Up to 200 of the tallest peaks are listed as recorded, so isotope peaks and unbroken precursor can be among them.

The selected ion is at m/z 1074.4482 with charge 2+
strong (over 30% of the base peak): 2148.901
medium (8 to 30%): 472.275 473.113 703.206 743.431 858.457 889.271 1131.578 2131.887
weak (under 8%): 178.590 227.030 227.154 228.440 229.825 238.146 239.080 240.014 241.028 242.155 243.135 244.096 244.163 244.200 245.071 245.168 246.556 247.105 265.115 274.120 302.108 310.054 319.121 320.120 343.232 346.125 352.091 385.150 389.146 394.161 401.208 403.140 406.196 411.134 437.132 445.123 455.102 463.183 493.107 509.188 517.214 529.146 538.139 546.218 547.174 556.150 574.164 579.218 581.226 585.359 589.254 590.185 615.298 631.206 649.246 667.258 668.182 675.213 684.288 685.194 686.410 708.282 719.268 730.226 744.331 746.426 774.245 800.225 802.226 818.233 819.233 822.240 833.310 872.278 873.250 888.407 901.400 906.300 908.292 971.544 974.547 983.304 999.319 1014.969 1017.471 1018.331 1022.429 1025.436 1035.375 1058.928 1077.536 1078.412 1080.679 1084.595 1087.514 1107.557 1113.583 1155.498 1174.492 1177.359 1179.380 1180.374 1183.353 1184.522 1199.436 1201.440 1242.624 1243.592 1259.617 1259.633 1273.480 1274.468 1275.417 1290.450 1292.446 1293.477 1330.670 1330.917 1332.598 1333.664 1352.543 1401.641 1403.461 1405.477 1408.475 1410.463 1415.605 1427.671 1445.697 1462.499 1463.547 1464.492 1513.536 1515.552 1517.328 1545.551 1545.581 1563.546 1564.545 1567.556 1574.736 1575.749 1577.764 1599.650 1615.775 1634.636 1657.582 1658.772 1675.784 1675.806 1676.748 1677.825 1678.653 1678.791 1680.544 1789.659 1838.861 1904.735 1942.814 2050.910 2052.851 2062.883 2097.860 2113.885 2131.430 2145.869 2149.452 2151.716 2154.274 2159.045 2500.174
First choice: C[Cysteinyl]SYTEDAQC[Carbamidomethyl]IDGTIEVPK
ID confidence: fairly high, 85%
Other possibilities: none
Formula: C87H138N22O35S3; Calculated monoisotopic mass: 2146.8857 Da; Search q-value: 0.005; Protein: Beta-2-glycoprotein 1 (APOH, P02749); Protein positions: 307-324; Species: Homo sapiens; Residues the ladder does not order: C1-S2, P17-K18
Ion assignments:
y8	858.457
b7	889.271
y10	1131.578
b3	473.113
b5	703.206
y7	743.431
y4	472.275
y11	1259.633
y9	971.544
b5-H2O	685.194
y5	585.359
b4	574.164
b4-H2O	556.150
y2	244.163
y3	343.232
y13	1445.697
y16	1838.861
y12	1330.670
b6	818.233
y6	686.410
b3-H2O	455.102
b10	1290.450
internal-YTED	509.188
y14	1574.736
y2 isotope	245.168
b13	1563.546
a5	675.213
b6-H2O	800.225
b9	1177.359
y15	1675.784
internal-YTE	394.161
b8-H2O	999.319
b13 isotope	1564.545
b16	1904.735
internal-IE	243.135
a3	445.123
y15-NH3	1658.772
b11	1405.477
internal-TED	346.125
y14 isotope	1575.749
b2	310.054
internal-C[Carbamidomethyl]I	274.120
b12	1462.499

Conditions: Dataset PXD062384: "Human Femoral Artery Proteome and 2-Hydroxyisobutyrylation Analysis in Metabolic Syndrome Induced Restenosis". The sample is from Homo sapiens. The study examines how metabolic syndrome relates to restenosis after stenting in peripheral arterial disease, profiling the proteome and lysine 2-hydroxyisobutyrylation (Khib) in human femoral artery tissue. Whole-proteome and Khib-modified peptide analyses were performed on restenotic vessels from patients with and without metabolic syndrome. Digested with trypsin. Mass spectrometer used: timsTOF Pro. Processing: isotope clusters collapsed and converted to charge 1; other peaks left as measured.